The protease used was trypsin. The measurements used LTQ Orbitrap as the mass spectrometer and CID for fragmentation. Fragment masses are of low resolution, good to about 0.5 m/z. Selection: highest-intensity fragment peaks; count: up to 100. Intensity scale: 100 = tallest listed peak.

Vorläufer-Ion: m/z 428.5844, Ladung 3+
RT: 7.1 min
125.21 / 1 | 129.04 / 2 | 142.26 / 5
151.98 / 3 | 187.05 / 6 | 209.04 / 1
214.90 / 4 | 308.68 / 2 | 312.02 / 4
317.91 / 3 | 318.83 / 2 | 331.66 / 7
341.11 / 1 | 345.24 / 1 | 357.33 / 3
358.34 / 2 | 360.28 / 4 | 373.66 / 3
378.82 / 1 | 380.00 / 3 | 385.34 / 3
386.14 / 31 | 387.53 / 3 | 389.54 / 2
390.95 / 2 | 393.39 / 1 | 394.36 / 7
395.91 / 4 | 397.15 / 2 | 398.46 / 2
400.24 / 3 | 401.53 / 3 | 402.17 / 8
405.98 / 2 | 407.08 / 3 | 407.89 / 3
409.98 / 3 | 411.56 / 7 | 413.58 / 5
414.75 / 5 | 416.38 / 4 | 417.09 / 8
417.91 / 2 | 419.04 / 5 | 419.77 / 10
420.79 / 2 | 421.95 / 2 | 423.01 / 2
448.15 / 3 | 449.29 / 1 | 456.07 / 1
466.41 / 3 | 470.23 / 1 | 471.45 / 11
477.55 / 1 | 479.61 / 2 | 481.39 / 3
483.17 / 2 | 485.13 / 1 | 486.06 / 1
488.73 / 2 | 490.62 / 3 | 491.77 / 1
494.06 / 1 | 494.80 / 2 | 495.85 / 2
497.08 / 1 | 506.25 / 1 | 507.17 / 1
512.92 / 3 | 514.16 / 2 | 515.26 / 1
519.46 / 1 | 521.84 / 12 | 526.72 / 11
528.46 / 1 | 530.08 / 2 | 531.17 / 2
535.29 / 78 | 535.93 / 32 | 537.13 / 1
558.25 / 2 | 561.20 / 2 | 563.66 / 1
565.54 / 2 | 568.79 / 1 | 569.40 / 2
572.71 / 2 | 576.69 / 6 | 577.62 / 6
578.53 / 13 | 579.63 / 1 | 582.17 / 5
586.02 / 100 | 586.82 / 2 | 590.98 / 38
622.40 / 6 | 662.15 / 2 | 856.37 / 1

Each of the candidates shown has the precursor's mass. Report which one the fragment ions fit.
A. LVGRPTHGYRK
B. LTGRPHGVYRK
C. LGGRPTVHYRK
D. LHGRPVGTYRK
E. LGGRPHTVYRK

B fits best.

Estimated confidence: 99%
Explained peaks:
466.41 y3
622.40 y5
535.29 y9^2
586.02 y10^2
331.66 b6^2
360.28 b7^2
569.40 b10^2
419.77 y7-H2O^2
187.05 a2
526.72 y9-NH3^2 or y9-H2O^2